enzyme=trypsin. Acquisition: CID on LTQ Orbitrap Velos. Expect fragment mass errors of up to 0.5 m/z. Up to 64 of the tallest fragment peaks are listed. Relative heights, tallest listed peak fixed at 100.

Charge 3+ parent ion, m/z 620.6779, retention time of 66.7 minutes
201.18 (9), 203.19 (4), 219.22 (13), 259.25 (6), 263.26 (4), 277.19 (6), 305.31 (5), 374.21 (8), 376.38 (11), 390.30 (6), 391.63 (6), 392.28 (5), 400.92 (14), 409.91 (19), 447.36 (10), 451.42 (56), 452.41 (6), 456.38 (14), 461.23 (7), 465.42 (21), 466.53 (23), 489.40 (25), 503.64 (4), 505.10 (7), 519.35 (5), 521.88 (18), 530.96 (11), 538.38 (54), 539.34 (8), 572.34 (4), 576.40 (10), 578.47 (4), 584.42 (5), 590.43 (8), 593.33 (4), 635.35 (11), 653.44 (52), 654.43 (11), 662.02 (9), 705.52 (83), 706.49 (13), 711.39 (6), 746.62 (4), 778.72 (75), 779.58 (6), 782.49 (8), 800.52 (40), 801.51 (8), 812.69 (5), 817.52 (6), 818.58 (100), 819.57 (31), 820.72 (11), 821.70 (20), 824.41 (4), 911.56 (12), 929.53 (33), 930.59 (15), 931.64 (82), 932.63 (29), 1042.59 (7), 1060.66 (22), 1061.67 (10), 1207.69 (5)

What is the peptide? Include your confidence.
{"[iTRAQ8plex]-AITDIIEM[Oxidation]DSK[iTRAQ8plex]": "99%"}

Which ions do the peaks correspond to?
[(376.38, "b1"), (400.92, "y4 2+ or b5-H2O 2+"), (409.91, "b5 2+"), (451.42, "y1"), (452.41, "y1 M+1"), (456.38, "y5-H2O 2+"), (465.42, "y5 2+"), (466.53, "b6 2+"), (489.40, "b2"), (521.88, "y6 2+ or b7-H2O 2+"), (530.96, "b7 2+"), (538.38, "y2"), (539.34, "y2 M+1"), (572.34, "b3-H2O"), (578.47, "y7 2+"), (590.43, "b3"), (635.35, "y3-H2O or y8 2+"), (653.44, "y3"), (654.43, "y3 M+1"), (662.02, "b9 2+"), (705.52, "b4 or b10 2+"), (782.49, "y4-H2O"), (800.52, "y4"), (801.51, "y4 M+1"), (818.58, "b5"), (819.57, "b5 M+1"), (911.56, "y5-H2O"), (929.53, "y5"), (930.59, "y5 M+1"), (931.64, "b6"), (932.63, "b6 M+1"), (1042.59, "y6"), (1060.66, "b7"), (1061.67, "b7 M+1"), (1207.69, "b8")]

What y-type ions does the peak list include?
y1, y2, y3, y4, y5, y6 and y7.